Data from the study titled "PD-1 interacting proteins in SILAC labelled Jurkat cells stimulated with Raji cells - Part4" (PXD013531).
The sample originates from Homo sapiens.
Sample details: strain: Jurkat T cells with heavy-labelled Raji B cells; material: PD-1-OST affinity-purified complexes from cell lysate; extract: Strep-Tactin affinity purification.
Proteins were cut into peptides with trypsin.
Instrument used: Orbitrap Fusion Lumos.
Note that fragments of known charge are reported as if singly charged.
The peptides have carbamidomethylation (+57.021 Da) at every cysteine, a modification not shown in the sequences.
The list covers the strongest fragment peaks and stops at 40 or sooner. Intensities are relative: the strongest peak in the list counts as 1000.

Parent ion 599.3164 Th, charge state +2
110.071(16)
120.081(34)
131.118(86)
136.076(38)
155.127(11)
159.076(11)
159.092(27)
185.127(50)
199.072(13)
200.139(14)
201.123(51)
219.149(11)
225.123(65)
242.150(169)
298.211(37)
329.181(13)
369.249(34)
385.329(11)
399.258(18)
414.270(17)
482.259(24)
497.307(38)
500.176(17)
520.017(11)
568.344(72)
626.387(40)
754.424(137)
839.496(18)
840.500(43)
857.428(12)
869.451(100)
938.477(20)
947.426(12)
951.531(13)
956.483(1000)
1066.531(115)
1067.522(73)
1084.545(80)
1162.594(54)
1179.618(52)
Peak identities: [(185.127, "y1 +R[+10.0083]"), (298.211, "y2 +L"), (369.249, "y3 +A"), (497.307, "y4 +Q"), (568.344, "y5 +A"), (754.424, "y6 +W"), (869.451, "y7 +D"), (956.483, "y8 +S"), (1084.545, "y9 +Q"), (242.150, "b2 +IQ"), (329.181, "b3 +S"), (938.477, "y8-18"), (1066.531, "y9-18"), (1067.522, "y9-17"), (225.123, "b2-17"), (159.092, "immonium W")]
What it could be: {"IQSDWAQALR[+10.0083]": 0.99}
Molecular formula: C46[13C]6H82N12[15N]4O16
Calculated monoisotopic mass: 1196.6177 Da
Intensity explained: 76%
Backbone bonds with an ion: 9 of 9
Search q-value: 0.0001
Protein's organism: Homo sapiens
Measured neutral mass: 1196.618 Da